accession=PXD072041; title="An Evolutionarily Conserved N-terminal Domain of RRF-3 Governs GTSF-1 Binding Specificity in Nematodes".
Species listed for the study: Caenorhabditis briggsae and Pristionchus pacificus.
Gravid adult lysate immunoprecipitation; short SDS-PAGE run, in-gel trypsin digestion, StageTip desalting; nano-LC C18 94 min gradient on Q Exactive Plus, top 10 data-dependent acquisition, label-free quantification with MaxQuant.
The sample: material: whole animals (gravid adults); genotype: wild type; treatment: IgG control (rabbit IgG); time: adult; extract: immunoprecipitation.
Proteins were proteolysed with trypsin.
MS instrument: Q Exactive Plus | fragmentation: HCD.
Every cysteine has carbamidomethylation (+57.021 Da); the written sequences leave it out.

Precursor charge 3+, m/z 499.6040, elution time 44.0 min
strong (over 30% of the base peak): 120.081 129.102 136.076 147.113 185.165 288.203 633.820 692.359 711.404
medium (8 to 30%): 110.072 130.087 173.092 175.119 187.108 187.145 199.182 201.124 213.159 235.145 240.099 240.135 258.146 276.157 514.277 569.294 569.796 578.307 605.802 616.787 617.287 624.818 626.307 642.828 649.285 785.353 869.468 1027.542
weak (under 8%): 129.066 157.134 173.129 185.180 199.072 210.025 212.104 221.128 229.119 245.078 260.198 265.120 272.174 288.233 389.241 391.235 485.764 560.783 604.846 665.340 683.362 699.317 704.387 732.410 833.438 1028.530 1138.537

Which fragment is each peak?
y1+ 147.113
y2+ 276.157
y3+ 389.241
y6+ 732.410
y7+ 869.468
y8++ 485.764
y9+ 1027.542
y9++ 514.277
y10++ 578.307
y11++ 642.828
y12++ 692.359
b2+ 213.159
y1-H2O+ 129.102
y1-NH3+ 130.087
y2-H2O+ 258.146
y10-H2O++ 569.294
y10-NH3++ 569.796
y11-H2O++ 633.820
y12-H2O++ 683.362
a2+ 185.165
int. VE-CO 201.124
int. VE 229.119
Imm-H 110.072

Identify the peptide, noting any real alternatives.
IVEQGTHTELLEK 0.99

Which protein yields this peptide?
Pgp-9 (WBGene00096839, A0A2A6CBD8, Pristionchus pacificus), residues 1266 to 1278.

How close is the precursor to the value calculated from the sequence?
We calculate m/z 499.6034, so the error is +1.3 ppm.

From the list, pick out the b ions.
b2.